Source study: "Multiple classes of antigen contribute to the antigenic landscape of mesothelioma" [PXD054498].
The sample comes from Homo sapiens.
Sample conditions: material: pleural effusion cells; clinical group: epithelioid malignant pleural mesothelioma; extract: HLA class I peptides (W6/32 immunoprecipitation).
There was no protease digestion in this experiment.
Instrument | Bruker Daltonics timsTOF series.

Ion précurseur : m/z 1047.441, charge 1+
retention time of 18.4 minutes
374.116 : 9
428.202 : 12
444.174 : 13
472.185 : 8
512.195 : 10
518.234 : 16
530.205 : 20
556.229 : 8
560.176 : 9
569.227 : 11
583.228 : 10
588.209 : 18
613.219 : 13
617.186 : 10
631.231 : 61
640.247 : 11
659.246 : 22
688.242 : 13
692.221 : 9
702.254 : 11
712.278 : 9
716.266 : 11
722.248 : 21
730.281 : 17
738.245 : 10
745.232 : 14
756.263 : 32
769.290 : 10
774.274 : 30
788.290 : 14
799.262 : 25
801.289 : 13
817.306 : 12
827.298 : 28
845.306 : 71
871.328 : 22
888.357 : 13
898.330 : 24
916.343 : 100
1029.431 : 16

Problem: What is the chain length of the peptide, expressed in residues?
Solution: 10 amino acid residues.

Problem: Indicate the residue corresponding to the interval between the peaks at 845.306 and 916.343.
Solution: Subtraction gives 71.037, which matches the residue mass of alanine (A) (71.037).

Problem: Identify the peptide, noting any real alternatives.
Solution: GEVDEEDAAL
Estimated confidence: very strong
Other possibilities: none in contention

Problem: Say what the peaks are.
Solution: 374.116 -> internal-DEE, 512.195 -> b5-H2O, 518.234 -> y5, 530.205 -> b5, 659.246 -> b6, 756.263 -> b7-H2O, 774.274 -> b7, 817.306 -> a8, 827.298 -> b8-H2O, 845.306 -> b8, 888.357 -> a9, 898.330 -> b9-H2O, 916.343 -> b9, 1029.431 -> prec-H2O

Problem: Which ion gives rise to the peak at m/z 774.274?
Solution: At m/z 774.274: b7, corresponding to the first 7 residues (GEVDEED), charge 1+.

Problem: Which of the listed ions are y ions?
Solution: y5.

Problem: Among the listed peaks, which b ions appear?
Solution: b5, b6, b7, b8 and b9.

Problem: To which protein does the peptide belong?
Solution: Chaperone Ric-8A (RIC8A, Q9NPQ8), residues 238 to 247.